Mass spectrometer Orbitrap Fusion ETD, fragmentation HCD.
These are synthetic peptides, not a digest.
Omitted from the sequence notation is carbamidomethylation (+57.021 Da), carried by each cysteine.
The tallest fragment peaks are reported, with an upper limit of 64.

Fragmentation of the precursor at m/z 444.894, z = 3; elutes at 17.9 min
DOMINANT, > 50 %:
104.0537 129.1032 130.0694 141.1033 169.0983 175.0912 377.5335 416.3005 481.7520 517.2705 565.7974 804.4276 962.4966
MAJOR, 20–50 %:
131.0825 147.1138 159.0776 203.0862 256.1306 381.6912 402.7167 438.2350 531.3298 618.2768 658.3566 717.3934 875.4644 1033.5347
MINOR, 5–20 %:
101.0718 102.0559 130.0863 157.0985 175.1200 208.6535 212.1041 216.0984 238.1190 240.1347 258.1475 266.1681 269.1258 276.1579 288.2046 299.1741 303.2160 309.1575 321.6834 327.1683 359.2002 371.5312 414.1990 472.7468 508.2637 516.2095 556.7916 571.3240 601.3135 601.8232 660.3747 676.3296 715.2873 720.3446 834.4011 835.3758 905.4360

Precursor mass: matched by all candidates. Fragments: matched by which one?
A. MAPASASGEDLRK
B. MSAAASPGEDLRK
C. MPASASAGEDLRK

Candidate A. A count of matched b and y ions gives 20 for A, 10 for B and 14 for C.

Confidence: near certain
Ions assigned: 102.0559 E immonium | 104.0537 M immonium | 129.1032 y1-H2O | 130.0863 y1-NH3 | 131.0825 int(AS-CO) | 141.1033 int(AP-CO) | 147.1138 y1 | 159.0776 int(AS) | 169.0983 int(AP) | 175.0912 a2 | 203.0862 b2 | 208.6535 y3++ | 216.0984 int(ASG) | 238.1190 int(PAS-H2O) | 240.1347 int(APA) | 256.1306 int(PAS) | 266.1681 y4++ | 303.2160 y2 | 321.6834 y5-H2O++ | 327.1683 int(APAS) | 359.2002 y6++ | 377.5335 y11+++ | 402.7167 y7++ | 414.1990 int(PASAS) | 416.3005 y3 | 438.2350 y8++ | 472.7468 y9-H2O++ | 481.7520 y9++ | 508.2637 y10-H2O++ | 517.2705 y10++ | 531.3298 y4 | 556.7916 y11-H2O++ | 565.7974 y11++ | 601.3135 y12++ | 601.8232 y12++ isotope | 660.3747 y5 | 717.3934 y6 | 804.4276 y7 | 875.4644 y8 | 962.4966 y9 | 1033.5347 y10